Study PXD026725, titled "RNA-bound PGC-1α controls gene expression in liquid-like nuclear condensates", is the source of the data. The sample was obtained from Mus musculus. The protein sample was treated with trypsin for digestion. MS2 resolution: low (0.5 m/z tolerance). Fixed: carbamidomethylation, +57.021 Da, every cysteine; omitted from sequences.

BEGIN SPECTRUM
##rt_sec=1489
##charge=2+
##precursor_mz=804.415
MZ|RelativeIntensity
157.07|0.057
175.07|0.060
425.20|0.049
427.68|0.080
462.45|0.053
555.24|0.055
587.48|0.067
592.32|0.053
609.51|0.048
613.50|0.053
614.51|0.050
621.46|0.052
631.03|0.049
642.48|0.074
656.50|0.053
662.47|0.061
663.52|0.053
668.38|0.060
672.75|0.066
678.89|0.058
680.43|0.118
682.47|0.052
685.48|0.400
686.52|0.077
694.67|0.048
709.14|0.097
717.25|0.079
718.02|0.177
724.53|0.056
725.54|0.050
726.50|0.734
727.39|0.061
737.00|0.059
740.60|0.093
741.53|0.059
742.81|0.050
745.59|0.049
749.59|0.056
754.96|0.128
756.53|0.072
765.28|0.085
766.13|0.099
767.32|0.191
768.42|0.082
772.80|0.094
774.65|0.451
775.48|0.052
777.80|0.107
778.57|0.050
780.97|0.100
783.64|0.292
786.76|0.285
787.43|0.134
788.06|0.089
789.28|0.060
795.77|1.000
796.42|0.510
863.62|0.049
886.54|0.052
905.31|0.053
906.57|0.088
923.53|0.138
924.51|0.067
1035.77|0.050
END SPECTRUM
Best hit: RNVLSDSRPASYSR
Estimated confidence: 0.90
Modifications: none | Formula: C66H110N24O23 | Matched intensity: 37% | From protein: Coronin-1B (Coro1b, Q9WUM3) | Taxon: Mus musculus | Precursor neutral mass: 1606.815 Da
Ion assignments:
175.07	y1
425.20	y3
462.45	y8(2+)
662.47	y6-H2O
668.38	b6-NH3
680.43	y6
685.48	b6
686.52	b6+i
726.50	y13(2+)
795.77	p-H2O(2+)
906.57	y8-NH3
923.53	y8
924.51	y8+i